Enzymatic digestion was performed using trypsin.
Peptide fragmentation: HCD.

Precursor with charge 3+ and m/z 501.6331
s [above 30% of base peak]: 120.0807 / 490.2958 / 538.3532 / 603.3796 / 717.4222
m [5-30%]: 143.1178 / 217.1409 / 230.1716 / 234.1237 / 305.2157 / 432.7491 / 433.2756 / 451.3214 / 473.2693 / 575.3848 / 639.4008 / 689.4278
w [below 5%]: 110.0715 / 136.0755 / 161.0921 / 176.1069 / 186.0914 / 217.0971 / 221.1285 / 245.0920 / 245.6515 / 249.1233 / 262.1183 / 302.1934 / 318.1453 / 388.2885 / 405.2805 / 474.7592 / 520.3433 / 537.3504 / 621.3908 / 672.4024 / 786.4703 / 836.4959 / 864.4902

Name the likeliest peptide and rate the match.
#1 (tmtpro)-QGLNFTSK(tmtpro) (prob. 99%)

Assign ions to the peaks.
120.0807: imm F, 221.1285: int. FT-CO, 234.1237: int. NF-CO, 249.1233: int. FT, 262.1183: int. NF, 305.2157: whole tag, 405.2805: a1, 433.2756: b1, 451.3214: y1, 473.2693: b2-NH3, 490.2958: b2, 520.3433: y2-H2O, 538.3532: y2, 575.3848: a3, 603.3796: b3, 621.3908: y3-H2O, 639.4008: y3, 689.4278: a4, 717.4222: b4, 786.4703: y4, 836.4959: a5, 864.4902: b5

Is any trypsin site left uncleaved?
No.